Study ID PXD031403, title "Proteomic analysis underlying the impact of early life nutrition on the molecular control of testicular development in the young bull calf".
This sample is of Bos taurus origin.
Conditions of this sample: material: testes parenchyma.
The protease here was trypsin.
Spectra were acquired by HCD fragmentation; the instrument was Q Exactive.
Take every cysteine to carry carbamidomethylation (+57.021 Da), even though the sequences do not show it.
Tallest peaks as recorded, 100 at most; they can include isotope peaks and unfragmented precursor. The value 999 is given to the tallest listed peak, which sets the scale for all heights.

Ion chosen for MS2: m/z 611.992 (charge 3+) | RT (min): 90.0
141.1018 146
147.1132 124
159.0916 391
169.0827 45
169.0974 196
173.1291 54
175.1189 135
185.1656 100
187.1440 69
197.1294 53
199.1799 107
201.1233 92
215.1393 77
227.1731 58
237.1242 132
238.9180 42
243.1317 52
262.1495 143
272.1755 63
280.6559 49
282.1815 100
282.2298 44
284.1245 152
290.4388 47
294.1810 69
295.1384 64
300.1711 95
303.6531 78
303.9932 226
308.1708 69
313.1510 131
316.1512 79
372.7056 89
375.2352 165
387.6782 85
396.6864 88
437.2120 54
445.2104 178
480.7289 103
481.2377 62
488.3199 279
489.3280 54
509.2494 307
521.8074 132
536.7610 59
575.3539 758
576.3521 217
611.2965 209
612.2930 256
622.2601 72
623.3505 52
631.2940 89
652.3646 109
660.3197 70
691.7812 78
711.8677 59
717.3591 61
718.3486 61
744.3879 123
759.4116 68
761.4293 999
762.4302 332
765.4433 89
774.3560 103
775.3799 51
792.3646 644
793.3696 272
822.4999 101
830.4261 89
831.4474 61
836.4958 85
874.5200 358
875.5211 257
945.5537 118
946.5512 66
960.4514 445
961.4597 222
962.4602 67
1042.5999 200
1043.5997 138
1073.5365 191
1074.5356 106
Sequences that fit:
1. AVHSNPADPALWSLLSR: 99%
Modified residues: none
Monoisotopic mass: 1832.9533 Da
Intensity explained: 75%
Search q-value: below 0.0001
From protein: Superkiller complex protein 3 (SKIC3, A0A3Q1M8Y4)
Precursor neutral mass: 1832.954 Da
Residues whose order the peaks leave open: A1-H3, S4-N5, A7-D8
Fragment assignments:
175.12 y1
262.15 y2
375.24 y3
488.32 y4
575.35 y5
761.43 y6
874.52 y7
945.55 y8
1042.60 y9
521.81 y9(2+)
308.17 b3
509.25 b5
303.65 b6(2+)
792.36 b8
396.69 b8(2+)
445.21 b9(2+)
960.45 b10
480.73 b10(2+)
1073.54 b11
830.43 b16(2+)
372.71 y6-NH3(2+)
711.87 y13-NH3(2+)
295.14 b6-NH3(2+)
660.32 b7-NH3
774.36 b8-H2O
387.68 b8-H2O(2+)
141.10 internal PA-CO
169.10 internal PA
173.13 internal SL-CO
199.18 internal LL-CO
201.12 internal SL
227.17 internal LL
272.18 internal LW-CO
282.18 internal PAL
284.12 internal PAD
300.17 internal LW
159.09 imm W
489.33 y4 iso1
576.35 y5 iso1
762.43 y6 iso1
793.37 b8 iso1
875.52 y7 iso1
946.55 y8 iso1
961.46 b10 iso1
962.46 b10 iso2
1043.60 y9 iso1
1074.54 b11 iso1